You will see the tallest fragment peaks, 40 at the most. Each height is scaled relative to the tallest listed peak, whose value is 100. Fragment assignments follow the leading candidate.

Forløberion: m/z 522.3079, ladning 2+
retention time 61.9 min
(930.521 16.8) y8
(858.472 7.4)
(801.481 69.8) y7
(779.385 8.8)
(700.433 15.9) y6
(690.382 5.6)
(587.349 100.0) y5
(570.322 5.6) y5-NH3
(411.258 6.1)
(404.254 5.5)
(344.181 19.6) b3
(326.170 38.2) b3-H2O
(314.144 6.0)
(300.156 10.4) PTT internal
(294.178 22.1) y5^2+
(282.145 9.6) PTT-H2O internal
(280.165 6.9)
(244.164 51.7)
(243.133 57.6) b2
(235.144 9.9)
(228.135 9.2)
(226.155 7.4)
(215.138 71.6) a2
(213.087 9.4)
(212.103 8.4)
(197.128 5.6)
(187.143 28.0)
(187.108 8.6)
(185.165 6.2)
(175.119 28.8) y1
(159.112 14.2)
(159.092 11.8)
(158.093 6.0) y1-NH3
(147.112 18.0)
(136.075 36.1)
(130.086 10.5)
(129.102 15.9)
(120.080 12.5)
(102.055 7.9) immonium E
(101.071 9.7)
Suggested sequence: IETLPTTIR
Certainty: 99%
Next best: nothing close
Modifications: none | Chemical formula: C46H82N12O15 | Calculated mass: 1042.6023 Da | Precursor error: -1.0 ppm | Bonds covered: 5 of 8 | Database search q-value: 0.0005 | Precursor neutral mass: 1042.601 Da | Residues whose order the peaks leave open: P5-I8

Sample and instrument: The proteins underwent trypsin digestion. For these measurements the instrument was Q Exactive and fragmentation was done by HCD.